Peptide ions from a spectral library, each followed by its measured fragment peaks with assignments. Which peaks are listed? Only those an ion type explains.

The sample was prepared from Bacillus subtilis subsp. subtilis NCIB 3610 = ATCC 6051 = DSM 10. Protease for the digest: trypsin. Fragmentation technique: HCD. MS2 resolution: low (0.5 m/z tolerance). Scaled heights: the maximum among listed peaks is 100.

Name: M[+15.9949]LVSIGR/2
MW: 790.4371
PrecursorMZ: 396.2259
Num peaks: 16
215.12 9 y2-NH3
232.13 17 y2
233.16 72 a2
261.15 21 b2
345.29 10 y3
360.15 17 b3
361.14 4 b3 iso1
414.26 3 y4-H2O
415.17 3 y4-NH3
432.21 92 y4
433.24 11 y4 iso1
513.31 4 y5-H2O
531.27 100 y5
532.20 15 y5 iso1
644.32 20 y6
645.28 5 y6 iso1
Conf.: 99%

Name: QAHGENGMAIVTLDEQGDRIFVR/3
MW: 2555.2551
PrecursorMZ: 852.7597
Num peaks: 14
256.12 20 y2-H2O
319.23 26 b6^2+ or b3-H2O
320.14 54 b3-NH3
337.11 27 b3
346.01 34 y5^2+
560.23 58 y9^2+
677.18 16 b7-NH3
724.87 24 y12^2+
774.73 24 y13^2+ or b15-H2O^2+
786.74 100 y21^3+
831.04 21 y14^2+
866.38 17 y15^2+
960.95 43 y17^2+
1102.55 24 y9-NH3
Conf.: 99%

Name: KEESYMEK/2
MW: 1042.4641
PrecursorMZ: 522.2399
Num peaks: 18
230.06 8 a2
240.14 39 b2-H2O
258.09 55 b2
276.09 29 y2
370.08 12 b3-NH3
387.10 12 b3
407.10 24 y3
458.22 27 y7^2+
637.17 20 b5
657.10 28 y5
658.11 11 y5 iso1
751.21 9 b6-NH3
768.14 29 b6
786.22 73 y6
787.10 17 y6 iso1
897.20 31 b7
915.34 100 y7
916.32 45 y7 iso1
Conf.: 99%